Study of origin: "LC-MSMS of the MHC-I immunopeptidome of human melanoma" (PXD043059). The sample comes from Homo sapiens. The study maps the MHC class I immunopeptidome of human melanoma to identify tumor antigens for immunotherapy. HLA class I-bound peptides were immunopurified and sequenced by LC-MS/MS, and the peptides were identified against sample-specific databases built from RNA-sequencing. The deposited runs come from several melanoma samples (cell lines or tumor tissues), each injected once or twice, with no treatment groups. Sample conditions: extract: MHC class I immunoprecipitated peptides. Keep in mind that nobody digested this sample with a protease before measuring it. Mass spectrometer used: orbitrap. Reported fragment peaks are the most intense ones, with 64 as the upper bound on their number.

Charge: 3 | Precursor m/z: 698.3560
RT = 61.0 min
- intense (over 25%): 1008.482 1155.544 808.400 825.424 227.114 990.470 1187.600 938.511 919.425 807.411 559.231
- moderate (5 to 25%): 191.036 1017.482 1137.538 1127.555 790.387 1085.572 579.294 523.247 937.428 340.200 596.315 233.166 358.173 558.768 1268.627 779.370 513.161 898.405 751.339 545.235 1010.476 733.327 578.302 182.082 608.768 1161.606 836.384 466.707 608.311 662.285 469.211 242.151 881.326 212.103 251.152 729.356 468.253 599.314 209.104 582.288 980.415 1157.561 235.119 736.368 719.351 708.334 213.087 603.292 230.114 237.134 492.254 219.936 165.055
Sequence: SK(ac)PHSEAGTAFIQTQQLHA (about even); (ac)-SKPHSEAGTAFIQTQQLHA (about even)
Positional isomers that this scan does not fully resolve.
Protein's organism: Homo sapiens | Observed mass: 2092.046 Da
Assignments (best match): 227.114 (y2+ +HA); 340.200 (y3+ +L); 468.253 (y4+ +Q); 596.315 (y5+ +Q); 825.424 (y7+ +QT); 938.511 (y8+ +I); 1085.572 (y9+ +F); 492.254 (b4+); 579.294 (b5+ +S); 708.334 (b6+ +E); 779.370 (b7+ +A); 836.384 (b8+ +G); 937.428 (b9+ +T); 1008.482 (b10+ +A); 1155.544 (b11+ +F); 1268.627 (b12+ +I); 209.104 (y2-H2O+); 807.411 (y7-H2O+); 808.400 (y7-NH3+); 919.425 (b9-H2O+); 990.470 (b10-H2O+); 1137.538 (b11-H2O+); 1127.555 (a11+); 212.103 (int QT-H2O); 230.114 (int QT); 235.119 (int PH); 242.151 (int IQ); 251.152 (int LH); 358.173 (int QTQ)